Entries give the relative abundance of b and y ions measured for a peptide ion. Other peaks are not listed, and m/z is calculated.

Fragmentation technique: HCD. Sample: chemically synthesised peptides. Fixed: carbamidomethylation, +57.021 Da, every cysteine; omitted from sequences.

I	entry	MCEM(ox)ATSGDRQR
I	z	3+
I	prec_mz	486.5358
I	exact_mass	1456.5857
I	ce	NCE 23
#m/z	norm. int.	Ion
230.14	30	y3 2+
292.08	230	b2
359.68	20	y6 2+
410.21	40	y7 2+
421.12	30	b3
445.73	80	y8 2+
459.28	10	y3
519.24	180	y9 2+
583.76	999	y10 2+
663.78	829	y11 2+

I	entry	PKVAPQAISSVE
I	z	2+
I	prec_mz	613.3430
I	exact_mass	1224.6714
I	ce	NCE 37
#m/z	norm. int.	Ion
148.06	939	y1
226.15	340	b2
247.13	689	y2
311.19	200	b6 2+
325.22	210	b3
334.16	50	y3
346.71	599	b7 2+
396.26	440	b4
403.25	300	b8 2+
421.19	80	y4
446.77	90	b9 2+
490.28	50	b10 2+
493.31	50	b5
534.28	30	y5
621.37	250	b6
692.41	999	b7
805.49	390	b8
830.43	50	y8
892.53	140	b9
979.56	310	b10
1078.63	60	b11

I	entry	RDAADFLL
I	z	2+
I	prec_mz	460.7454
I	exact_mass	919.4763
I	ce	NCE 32
#m/z	norm. int.	Ion
132.10	210	y1
245.19	50	y2
414.21	30	b4
529.24	999	b5
676.30	829	b6
789.39	200	b7

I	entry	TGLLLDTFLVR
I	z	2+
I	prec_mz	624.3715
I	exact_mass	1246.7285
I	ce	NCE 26
#m/z	norm. int.	Ion
159.08	90	b2
175.12	80	y1
272.16	859	b3
274.19	60	y2
385.24	430	b4
387.27	60	y3
488.79	80	y8 2+
498.33	190	b5
534.34	90	y4
545.34	110	y9 2+
573.85	10	y10 2+
613.36	50	b6
635.39	190	y5
714.40	20	b7
750.41	809	y6
861.47	20	b8
863.50	999	y7
974.56	20	b9
976.58	519	y8
1073.62	10	b10
1089.67	30	y9
1146.69	10	y10

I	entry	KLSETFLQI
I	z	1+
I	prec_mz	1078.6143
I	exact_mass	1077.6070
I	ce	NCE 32
#m/z	norm. int.	Ion
242.19	110	b2
260.16	80	y2
329.22	60	b3
373.24	40	y3
458.26	200	b4
559.31	250	b5
706.38	539	b6
819.46	999	b7
947.52	669	b8

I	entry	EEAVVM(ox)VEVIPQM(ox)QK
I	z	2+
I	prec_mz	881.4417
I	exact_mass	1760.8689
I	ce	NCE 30
#m/z	norm. int.	Ion
259.09	50	b2
330.13	200	b3
422.21	60	y3
429.20	140	b4
528.27	50	b5
647.32	999	y5
667.35	20	y11 2+
675.30	90	b6
760.40	170	y6
774.37	50	b7
859.47	110	y7
903.41	80	b8
988.51	200	y8
1002.48	50	b9
1087.58	130	y9
1115.57	20	b10
1234.62	130	y10
1333.69	90	y11

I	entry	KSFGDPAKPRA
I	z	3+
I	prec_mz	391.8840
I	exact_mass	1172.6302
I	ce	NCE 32
#m/z	norm. int.	Ion
216.13	30	b2
236.16	30	y4 2+
246.16	40	y2
320.20	999	y6 2+
343.21	829	y3
377.71	40	y7 2+
406.22	110	y8 2+
420.22	40	b4
471.30	599	y4
479.76	130	y9 2+
523.27	200	y10 2+
535.25	320	b5
542.34	799	y5
639.39	999	y6
754.42	60	y7
811.44	210	y8

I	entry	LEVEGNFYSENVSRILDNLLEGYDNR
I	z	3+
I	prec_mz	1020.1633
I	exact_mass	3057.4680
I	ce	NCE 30
#m/z	norm. int.	Ion
175.12	40	y1
243.13	999	b2
289.16	420	y2
342.20	210	b3
404.19	40	y3
471.24	70	b4
528.27	20	b5
567.25	20	y4
624.27	230	y5
642.31	30	b6
753.32	150	y6
789.38	30	b7
795.92	30	y13 2+
839.43	70	y14 2+
866.40	150	y7
888.97	30	y15 2+
945.99	70	y16 2+
952.44	10	b8
979.48	40	y8
1010.51	50	y17 2+
1054.02	220	y18 2+
1093.53	220	y9
1135.56	240	y19 2+
1208.55	70	y10
1209.09	120	y20 2+
1266.11	70	y21 2+
1294.62	210	y22 2+
1321.64	30	y11
1359.14	120	y23 2+
1408.68	70	y24 2+
1434.72	10	y12
1624.76	20	b14

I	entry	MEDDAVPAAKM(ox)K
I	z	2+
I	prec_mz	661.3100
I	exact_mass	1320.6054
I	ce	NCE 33
#m/z	norm. int.	Ion
147.11	30	y1
261.09	210	b2
294.15	80	y2
331.19	20	y6 2+
376.12	90	b3
422.24	60	y3
491.14	100	b4
493.28	50	y4
562.18	160	b5
564.32	20	y5
595.79	20	y11 2+
661.37	999	y6
760.44	100	y7
831.48	50	y8
946.50	40	y9
1061.53	100	y10
1190.57	20	y11

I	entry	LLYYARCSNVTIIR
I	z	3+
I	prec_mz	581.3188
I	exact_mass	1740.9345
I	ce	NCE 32
#m/z	norm. int.	Ion
175.12	40	y1
227.18	90	b2
288.20	10	y2
401.29	20	y3
502.33	70	y4
559.81	20	y9 2+
595.33	100	y10 2+
601.40	20	y5
676.86	250	y11 2+
715.45	10	y6
758.39	999	y12 2+
802.48	10	y7
814.93	190	y13 2+
962.51	20	y8